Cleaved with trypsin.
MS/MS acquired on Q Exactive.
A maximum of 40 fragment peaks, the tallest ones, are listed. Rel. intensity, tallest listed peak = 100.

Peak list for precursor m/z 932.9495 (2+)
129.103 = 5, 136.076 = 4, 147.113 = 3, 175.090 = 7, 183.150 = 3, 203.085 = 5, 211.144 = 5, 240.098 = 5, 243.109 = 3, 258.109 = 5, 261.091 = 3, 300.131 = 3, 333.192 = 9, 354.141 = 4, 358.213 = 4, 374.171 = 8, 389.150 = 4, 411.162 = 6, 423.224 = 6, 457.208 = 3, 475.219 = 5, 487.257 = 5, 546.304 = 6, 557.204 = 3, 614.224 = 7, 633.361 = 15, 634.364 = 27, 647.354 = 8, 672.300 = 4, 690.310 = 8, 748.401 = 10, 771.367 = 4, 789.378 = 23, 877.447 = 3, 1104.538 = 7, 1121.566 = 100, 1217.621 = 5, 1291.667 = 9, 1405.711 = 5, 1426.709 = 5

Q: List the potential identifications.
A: {"AMEQNGLPFETTNVWK": 0.99}

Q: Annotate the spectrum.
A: y9 = 1121.57, y6 = 748.40, y2 = 333.19, y11 = 1291.67, int PFETTN = 690.31, int PFE = 374.17, y5 = 647.35, y9-NH3 = 1104.54, a2 = 175.09, b6-NH3 = 614.22, y4 = 546.30, y12 = 1405.71, int PFET = 475.22, int EQ-H2O = 240.10, y1-H2O = 129.10, b2 = 203.09, int EQ = 258.11, int LPFE = 487.26, y10-NH3 = 1217.62, int LP = 211.14, int LPF = 358.21, int MEQ = 389.15, int QNG = 300.13, y1 = 147.11, int LP-CO = 183.15, int QN = 243.11, int ME = 261.09, y7 = 877.45, b5-NH3 = 557.20

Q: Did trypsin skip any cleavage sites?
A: Missed cleavages: none.

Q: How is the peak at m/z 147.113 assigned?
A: m/z 147.113 corresponds to y1, i.e. the last residue (K), charge 1+.